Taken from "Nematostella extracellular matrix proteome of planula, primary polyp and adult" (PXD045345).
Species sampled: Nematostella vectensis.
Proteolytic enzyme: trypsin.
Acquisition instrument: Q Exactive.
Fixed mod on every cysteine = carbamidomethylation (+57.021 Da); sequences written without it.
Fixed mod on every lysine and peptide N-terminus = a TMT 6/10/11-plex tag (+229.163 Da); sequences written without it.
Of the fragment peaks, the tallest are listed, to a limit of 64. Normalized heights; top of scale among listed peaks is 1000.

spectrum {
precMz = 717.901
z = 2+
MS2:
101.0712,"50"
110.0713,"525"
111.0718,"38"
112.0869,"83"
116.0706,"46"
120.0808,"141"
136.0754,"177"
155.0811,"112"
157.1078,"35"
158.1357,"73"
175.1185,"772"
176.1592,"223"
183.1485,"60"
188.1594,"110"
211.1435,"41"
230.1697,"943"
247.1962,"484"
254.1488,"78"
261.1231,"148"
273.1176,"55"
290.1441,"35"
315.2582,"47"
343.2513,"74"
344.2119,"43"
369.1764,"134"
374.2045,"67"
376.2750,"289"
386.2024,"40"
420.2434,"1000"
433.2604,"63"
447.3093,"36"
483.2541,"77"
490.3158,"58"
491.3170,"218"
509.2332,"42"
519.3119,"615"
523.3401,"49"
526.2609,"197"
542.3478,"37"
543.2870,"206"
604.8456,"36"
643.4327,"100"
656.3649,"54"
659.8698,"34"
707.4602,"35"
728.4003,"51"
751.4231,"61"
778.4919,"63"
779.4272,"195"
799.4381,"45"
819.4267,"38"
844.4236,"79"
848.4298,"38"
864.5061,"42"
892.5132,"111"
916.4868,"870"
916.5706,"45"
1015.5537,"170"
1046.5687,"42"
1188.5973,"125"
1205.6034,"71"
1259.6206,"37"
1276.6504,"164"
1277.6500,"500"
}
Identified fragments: 175.12 is y1, 290.14 is y2, 543.29 is y5, 656.36 is y6, 819.43 is y7, 916.49 is y8, 1015.55 is y9, 420.24 is b1, 519.31 is b2, 779.43 is b4, 892.51 is b5, 157.11 is y1-H2O, 273.12 is y2-NH3, 526.26 is y5-NH3, 491.32 is a2, 155.08 is internal PG, 183.15 is internal IP-CO, 211.14 is internal IP, 254.15 is internal PGV, 261.12 is internal PY, 369.18 is internal PGVD, 374.20 is internal PYI, 112.09 is imm(R-NH3), 136.08 is imm(Y), 230.17 is cleaved tag
First choice: W[Trp->Kynurenin]VPYIPGVDR, highly likely
Elemental formula: C65[13C]4H104N15[15N]O17; Theoretical neutral mass: 1433.7870 Da; Intensity explained: 61%; Species: Nematostella vectensis